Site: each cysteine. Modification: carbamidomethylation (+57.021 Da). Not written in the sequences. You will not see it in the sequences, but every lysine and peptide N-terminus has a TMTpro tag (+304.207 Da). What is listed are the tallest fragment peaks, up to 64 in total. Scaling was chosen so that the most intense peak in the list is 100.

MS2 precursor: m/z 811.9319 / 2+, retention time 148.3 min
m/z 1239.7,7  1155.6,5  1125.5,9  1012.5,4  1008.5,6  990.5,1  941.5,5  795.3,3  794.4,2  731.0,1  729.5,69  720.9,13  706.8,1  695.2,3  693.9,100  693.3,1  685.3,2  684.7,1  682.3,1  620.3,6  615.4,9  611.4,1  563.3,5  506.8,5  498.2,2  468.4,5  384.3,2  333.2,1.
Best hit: YFPTQALNFAF
How sure: 0.99
PTMs: only the fixed ones; Molecular formula: C74[13C]7H112N14[15N]2O19; Calculated mass: 1621.8465 Da; Precursor error: +1.7 ppm; Neutral mass: 1621.849 Da; Order not fixed by the main ion series: P3-Q5, F9-F11
Ion assignments:
m/z 384.3: y3+
m/z 498.2: y4+
m/z 1008.5: y9+
m/z 1155.6: y10+
m/z 468.4: b1+
m/z 615.4: b2+
m/z 941.5: b5+
m/z 1012.5: b6+
m/z 1125.5: b7+
m/z 1239.7: b8+
m/z 990.5: y9-H2O+

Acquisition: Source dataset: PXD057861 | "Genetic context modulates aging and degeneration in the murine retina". Organism: Mus musculus. Recorded for this sample: material: retina; mixed conditions: nine mouse strains at 4, 12 and 18 months, both sexes, plus pooled carrier channel. The proteins were cleaved with trypsin. Instrument: Orbitrap Eclipse; fragmentation: CID. Expect fragment mass errors of up to 0.5 m/z.